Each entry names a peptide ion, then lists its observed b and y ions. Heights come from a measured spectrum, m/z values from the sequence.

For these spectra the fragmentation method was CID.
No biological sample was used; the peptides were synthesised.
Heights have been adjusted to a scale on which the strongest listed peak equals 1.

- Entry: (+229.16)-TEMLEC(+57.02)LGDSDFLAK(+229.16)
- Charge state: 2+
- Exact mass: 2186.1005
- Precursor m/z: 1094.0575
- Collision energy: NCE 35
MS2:
331.2179 <0.040> = b1
376.2757 <0.200> = y1
447.3128 <0.250> = y2
460.2605 <0.290> = b2
560.3969 <0.110> = y3
591.3010 <0.360> = b3
677.8474 <0.010> = y10++
704.3850 <0.340> = b4
707.4653 <0.800> = y4
822.4922 <0.090> = y5
833.4276 <0.590> = b5
909.5243 <1.000> = y6
993.4583 <0.390> = b6
1024.5513 <0.150> = y7
1081.5728 <0.240> = y8
1106.5424 <0.190> = b7
1163.5638 <0.130> = b8
1194.6567 <0.220> = y9
1278.5907 <0.840> = b9
1354.6874 <0.330> = y10
1365.6228 <0.070> = b10
1480.6497 <0.520> = b11
1483.7300 <0.230> = y11
1596.8141 <0.130> = y12
1627.7181 <0.090> = b12
1727.8546 <0.110> = y13
1740.8022 <0.120> = b13
1811.8394 <0.120> = b14
1856.8971 <0.050> = y14
$$$$

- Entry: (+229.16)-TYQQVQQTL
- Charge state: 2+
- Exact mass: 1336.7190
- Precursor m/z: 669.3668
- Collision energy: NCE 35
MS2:
233.1496 <0.130> = y2
361.2082 <0.174> = y3
489.2667 <0.565> = y4
494.2812 <0.087> = b2
588.3351 <0.130> = y5
622.3398 <0.174> = b3
716.3937 <0.087> = y6
750.3984 <0.174> = b4
844.4523 <0.043> = y7
849.4668 <1.000> = b5
977.5254 <0.609> = b6
1105.5840 <0.391> = b7
$$$$

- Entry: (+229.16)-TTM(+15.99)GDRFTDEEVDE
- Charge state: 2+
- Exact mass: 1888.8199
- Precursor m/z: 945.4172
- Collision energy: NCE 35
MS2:
331.2179 <0.021> = b1
432.2656 <0.021> = b2
578.2869 <0.011> = b8++
620.2410 <0.021> = y5
635.8004 <0.266> = b9++
636.3224 <0.138> = b4
700.3217 <0.085> = b10++
751.3494 <0.181> = b5
764.8430 <0.255> = b11++
814.3772 <0.138> = b12++
871.8907 <1.000> = b13++
907.4505 <0.021> = b6
1139.4851 <0.277> = y9
1270.5935 <0.053> = b9
1311.5336 <0.032> = y11
1559.6166 <0.011> = y13
$$$$

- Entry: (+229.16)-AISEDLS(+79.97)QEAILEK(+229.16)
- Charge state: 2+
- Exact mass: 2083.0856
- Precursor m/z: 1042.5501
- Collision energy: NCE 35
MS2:
301.2073 <0.054> = b1
376.2757 <0.768> = y1
414.2914 <0.179> = b2
501.3234 <0.107> = b3
505.3183 <0.250> = y2
530.3160 <0.125> = y7++
613.8152 <0.125> = y8++
618.4024 <0.286> = y3
630.3660 <0.250> = b4
670.3572 <0.143> = y9++
727.8707 <0.143> = y10++
731.4865 <0.375> = y4
745.3929 <0.661> = b5
792.3920 <0.125> = y11++
802.5236 <0.393> = y5
835.9080 <0.125> = y12++
858.4770 <0.411> = b6
892.4500 <0.250> = y13++
931.5662 <0.411> = y6
1025.4753 <1.000> = b7
1059.6248 <0.250> = y7
1153.5339 <0.125> = b8
1226.6230 <0.214> = y8
1282.5765 <0.161> = b9
1339.7072 <0.196> = y9
1353.6136 <0.161> = b10
1454.7341 <0.107> = y10
1466.6978 <0.143> = b11
1579.7817 <0.071> = b12
1583.7767 <0.036> = y11
1670.8087 <0.071> = y12
1708.8243 <0.196> = b13
1783.8928 <0.054> = y13
$$$$

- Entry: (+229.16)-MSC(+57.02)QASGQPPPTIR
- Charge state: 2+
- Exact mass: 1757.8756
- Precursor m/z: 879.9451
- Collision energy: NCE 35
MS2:
361.2107 <0.060> = b1
448.2427 <0.050> = b2
486.3035 <0.050> = y4
583.3562 <0.110> = y5
608.2734 <0.050> = b3
680.4090 <0.890> = y6
699.8433 <0.010> = y13++
736.3320 <0.110> = b4
807.3691 <0.150> = b5
808.4676 <0.070> = y7
865.4890 <0.120> = y8
894.4011 <0.060> = b6
951.4225 <0.080> = b7
952.5211 <0.170> = y9
1023.5582 <0.100> = y10
1079.4811 <1.000> = b8
1151.6167 <0.060> = y11
1176.5339 <0.050> = b9
1273.5867 <0.010> = b10
1311.6473 <0.060> = y12
1398.6794 <0.160> = y13
1471.6871 <0.020> = b12
1584.7711 <0.070> = b13
$$$$

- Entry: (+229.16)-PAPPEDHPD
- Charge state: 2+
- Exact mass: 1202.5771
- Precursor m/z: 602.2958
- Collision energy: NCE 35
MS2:
231.0975 <0.260> = y2
242.0953 <0.010> = y4++
368.1565 <0.090> = y3
398.2601 <0.170> = b2
403.6694 <0.030> = y7++
439.1880 <0.060> = y8++
483.1834 <0.190> = y4
487.2507 <0.550> = b7++
495.3128 <0.110> = b3
535.7770 <1.000> = b8++
592.3656 <0.040> = b4
612.2260 <0.020> = y5
709.2787 <0.050> = y6
721.4082 <0.270> = b5
806.3315 <0.090> = y7
836.4351 <0.520> = b6
877.3687 <0.040> = y8
973.4941 <0.470> = b7
1070.5469 <0.010> = b8
$$$$

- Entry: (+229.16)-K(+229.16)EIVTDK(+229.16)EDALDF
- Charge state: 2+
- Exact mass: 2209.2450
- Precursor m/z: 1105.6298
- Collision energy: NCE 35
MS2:
572.8525 <0.010> = b6++
587.4281 <0.040> = b1
716.4707 <0.060> = b2
751.4815 <0.030> = b7++
816.0028 <0.070> = b8++
829.5547 <0.040> = b3
873.5162 <0.790> = b9++
909.0348 <0.090> = b10++
928.6232 <0.050> = b4
965.5768 <0.170> = b11++
1023.0903 <1.000> = b12++
1029.6709 <0.020> = b5
1066.5618 <0.170> = y7
1144.6978 <0.280> = b6
1181.5887 <0.020> = y8
1282.6365 <0.030> = y9
1381.7048 <0.020> = y10
1494.7889 <0.020> = y11
1623.8315 <0.020> = y12
$$$$

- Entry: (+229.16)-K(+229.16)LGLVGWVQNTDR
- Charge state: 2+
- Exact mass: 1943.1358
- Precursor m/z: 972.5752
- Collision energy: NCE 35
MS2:
290.1459 <0.011> = y2
391.1936 <0.022> = y3
459.7250 <0.011> = y7++
488.2358 <0.055> = y8++
505.2365 <0.099> = y4
513.8574 <0.187> = b6++
537.7700 <0.011> = y9++
587.4281 <0.846> = b1
606.8971 <0.176> = b7++
633.2951 <0.143> = y5
656.4313 <0.231> = b8++
700.5121 <0.396> = b2
720.4606 <0.143> = b9++
732.3635 <0.198> = y6
757.5336 <0.374> = b3
777.4821 <0.253> = b10++
828.0059 <0.099> = b11++
870.6177 <0.934> = b4
885.5193 <0.824> = b12++
918.4428 <0.165> = y7
975.4643 <0.022> = y8
1026.7075 <0.264> = b6
1074.5327 <0.352> = y9
1187.6167 <0.154> = y10
1212.7869 <0.341> = b7
1244.6382 <0.736> = y11
1311.8553 <0.341> = b8
1357.7223 <0.758> = y12
1439.9138 <0.165> = b9
1553.9568 <0.044> = b10
1655.0045 <0.033> = b11
1770.0314 <1.000> = b12
$$$$

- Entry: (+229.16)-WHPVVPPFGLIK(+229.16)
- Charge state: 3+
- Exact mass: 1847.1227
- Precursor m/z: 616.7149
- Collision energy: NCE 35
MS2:
375.2184 <0.050> = b4++
376.2757 <0.030> = y1
424.7527 <0.080> = b5++
452.2969 <0.020> = y6++
489.3598 <0.030> = y2
500.8233 <1.000> = y7++
550.3575 <0.100> = y8++
553.3084 <0.040> = b2
595.3396 <0.020> = b8++
648.4181 <0.020> = y10++
659.4653 <0.030> = y4
680.3924 <0.040> = b10++
736.9344 <0.030> = b11++
749.4296 <0.060> = b4
848.4980 <0.310> = b5
903.5865 <0.030> = y6
1000.6393 <0.050> = y7
$$$$